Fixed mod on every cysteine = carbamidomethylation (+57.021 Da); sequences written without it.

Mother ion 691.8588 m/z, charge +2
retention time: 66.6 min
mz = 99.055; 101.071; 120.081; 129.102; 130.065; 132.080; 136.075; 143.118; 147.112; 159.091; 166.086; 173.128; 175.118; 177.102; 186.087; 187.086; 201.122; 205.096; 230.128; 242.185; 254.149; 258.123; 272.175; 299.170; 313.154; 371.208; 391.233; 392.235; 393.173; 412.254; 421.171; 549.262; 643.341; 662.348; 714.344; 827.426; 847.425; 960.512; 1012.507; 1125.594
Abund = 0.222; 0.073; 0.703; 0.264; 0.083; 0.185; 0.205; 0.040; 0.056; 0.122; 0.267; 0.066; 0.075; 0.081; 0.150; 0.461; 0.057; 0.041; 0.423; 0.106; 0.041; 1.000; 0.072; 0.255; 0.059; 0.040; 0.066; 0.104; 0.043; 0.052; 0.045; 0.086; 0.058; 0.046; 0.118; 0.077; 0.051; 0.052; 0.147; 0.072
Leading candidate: AWIGQLKSEGFF, very high, 99%
Molecular formula: C67H95N15O17
Monoisotopic mass: 1381.7030 Da
Explained intensity: 62%
Cleavages seen: 6 of 11
Protein match: Flavodoxin-like domain-containing protein (PTTT1_LOCUS35102, A0A8J9X989)
Organism: Phaeodactylum tricornutum
Order taken from the database: A1-W2, G4-Q5, K7-G10
Fragment annotation:
mz,ion
166.086,y1+
313.154,y2+
714.344,y6+
827.426,y7+
1012.507,y9+
1125.594,y10+
258.123,b2+
371.208,b3+
230.128,a2+
177.102,internal GF-CO
186.087,internal GQ
205.096,internal GF
242.185,internal LK
299.170,internal IGQ
412.254,internal IGQL
421.171,internal SEGF
101.071,imm Q
120.081,imm F
159.091,imm W

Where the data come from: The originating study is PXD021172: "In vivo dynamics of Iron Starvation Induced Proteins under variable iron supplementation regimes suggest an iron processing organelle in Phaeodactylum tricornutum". The sample was sourced from Phaeodactylum tricornutum. Conditions of this sample: material: cells. The proteins underwent trypsin digestion. Acquisition was done on Q Exactive Plus.